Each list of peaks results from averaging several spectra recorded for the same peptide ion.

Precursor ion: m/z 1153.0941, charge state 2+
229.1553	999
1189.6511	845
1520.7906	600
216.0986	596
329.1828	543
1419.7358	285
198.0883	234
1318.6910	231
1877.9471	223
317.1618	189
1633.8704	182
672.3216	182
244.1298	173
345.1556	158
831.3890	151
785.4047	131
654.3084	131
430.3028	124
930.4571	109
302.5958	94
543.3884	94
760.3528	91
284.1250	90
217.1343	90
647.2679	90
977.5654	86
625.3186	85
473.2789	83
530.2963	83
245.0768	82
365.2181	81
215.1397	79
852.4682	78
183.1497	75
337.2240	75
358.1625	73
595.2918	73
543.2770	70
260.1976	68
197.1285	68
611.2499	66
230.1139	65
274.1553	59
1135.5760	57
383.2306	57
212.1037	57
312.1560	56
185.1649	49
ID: SQLVDEITTEPDYEAALAVLK (0.99)
Matched intensity: 61% | Cleavages seen: 13 of 20 | Protein match: Thiol peroxidase (tpx, P0A862) | Location: 147-167 | Taxon: Escherichia coli | Residues whose order the peaks leave open: S1-Q2, P11-D12, Y13-A16, A18-V19, L20-K21
Interpreted peaks: [(197.1285, "int IT-H2O"), (198.0883, "b2-H2O"), (215.1397, "int IT"), (216.0986, "b2"), (245.0768, "int DE"), (260.1976, "y2"), (312.1560, "b3-NH3"), (329.1828, "b3"), (358.1625, "int DEI"), (430.3028, "y4"), (543.2770, "b5"), (543.3884, "y5"), (647.2679, "int PDYEAA"), (654.3084, "b6-H2O"), (672.3216, "b6"), (785.4047, "b7"), (977.5654, "y9"), (1189.6511, "y11"), (1318.6910, "y12"), (1419.7358, "y13"), (1520.7906, "y14"), (1633.8704, "y15"), (1877.9471, "y17")]

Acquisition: The sample under study is from Escherichia coli. Method used for fragmentation: HCD.